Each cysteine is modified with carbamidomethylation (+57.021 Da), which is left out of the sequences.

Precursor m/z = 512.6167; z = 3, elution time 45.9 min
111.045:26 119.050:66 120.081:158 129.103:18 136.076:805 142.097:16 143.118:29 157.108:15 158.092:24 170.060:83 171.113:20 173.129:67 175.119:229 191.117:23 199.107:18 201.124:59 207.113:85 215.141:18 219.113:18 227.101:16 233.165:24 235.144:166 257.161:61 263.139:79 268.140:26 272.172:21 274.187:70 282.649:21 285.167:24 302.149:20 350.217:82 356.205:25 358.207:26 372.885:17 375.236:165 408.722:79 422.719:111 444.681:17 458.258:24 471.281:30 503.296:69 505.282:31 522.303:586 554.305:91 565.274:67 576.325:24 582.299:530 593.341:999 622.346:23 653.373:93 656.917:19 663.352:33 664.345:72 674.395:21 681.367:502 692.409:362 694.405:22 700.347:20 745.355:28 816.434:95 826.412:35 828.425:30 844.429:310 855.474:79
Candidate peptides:
  QRAPEVYVAFTVR | confident, 99%
PTMs: none
Chemical formula: C70H110N20O19
Theoretical neutral mass: 1534.8256 Da
Explained intensity: 87%
Bond coverage: 10 of 12
Source protein: Protein-lysine N-methyltransferase EEF2KMT (EEF2KMT, Q96G04)
Precursor neutral mass: 1534.828 Da
Order not fixed by the main ion series: Q1-R2, P4-E5
Ion assignments:
175.119 → y1
274.187 → y2
375.236 → y3
522.303 → y4
593.341 → y5
692.409 → y6
855.474 → y7
285.167 → b2
356.205 → b3
582.299 → b5
681.367 → b6
844.429 → b7
422.719 → b7 2+
157.108 → y1-H2O
158.092 → y1-NH3
257.161 → y2-NH3
358.207 → y3-NH3
505.282 → y4-NH3
674.395 → y6-H2O
268.140 → b2-NH3
565.274 → b5-NH3
282.649 → b5-H2O 2+
663.352 → b6-H2O
664.345 → b6-NH3
554.305 → a5
653.373 → a6
816.434 → a7
143.118 → internal-VA-CO
171.113 → internal-VA
173.129 → internal-TV-CO
191.117 → internal-AF-CO
199.107 → internal-PE-CO
201.124 → internal-TV
219.113 → internal-AF
227.101 → internal-PE
235.144 → internal-VY-CO
263.139 → internal-VY
120.081 → imm F
136.076 → imm Y

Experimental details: Species: Homo sapiens. Fragmentation | HCD.